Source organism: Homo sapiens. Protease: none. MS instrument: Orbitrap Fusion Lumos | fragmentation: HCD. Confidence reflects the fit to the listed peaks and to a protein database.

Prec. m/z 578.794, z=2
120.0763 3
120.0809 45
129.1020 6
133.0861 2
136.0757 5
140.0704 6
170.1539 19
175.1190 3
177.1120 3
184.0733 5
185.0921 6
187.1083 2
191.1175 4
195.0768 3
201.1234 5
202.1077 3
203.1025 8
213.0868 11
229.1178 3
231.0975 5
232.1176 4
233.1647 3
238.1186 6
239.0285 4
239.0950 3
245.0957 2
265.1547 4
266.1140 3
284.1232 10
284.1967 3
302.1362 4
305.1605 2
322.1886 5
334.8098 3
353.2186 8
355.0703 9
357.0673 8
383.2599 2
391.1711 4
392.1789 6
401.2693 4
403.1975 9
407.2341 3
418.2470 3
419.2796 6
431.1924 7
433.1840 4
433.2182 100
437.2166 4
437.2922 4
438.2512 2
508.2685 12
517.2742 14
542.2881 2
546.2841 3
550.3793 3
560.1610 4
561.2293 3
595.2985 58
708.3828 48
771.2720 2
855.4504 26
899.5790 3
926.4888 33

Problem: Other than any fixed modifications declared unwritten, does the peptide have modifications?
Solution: No modification to report.

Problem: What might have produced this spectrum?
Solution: ETAFLSWFR
Est. probability: 99%

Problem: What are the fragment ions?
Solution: y4 = 595.2985; y5 = 708.3828; imm(F) = 120.0809; y7 = 926.4888; y6 = 855.4504; y3 = 508.2685; b2-H2O = 213.0868; b3-H2O = 284.1232; a2 = 203.1025; b4-H2O = 431.1924; LS internal = 201.1234; y2 = 322.1886; b2 = 231.0975; b3 = 302.1362; y1 = 175.1190; y2-NH3 = 305.1605

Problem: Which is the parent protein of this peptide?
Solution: Transmembrane protein 160 (TMEM160, Q9NX00), residues 68 to 76.

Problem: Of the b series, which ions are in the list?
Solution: b2 and b3.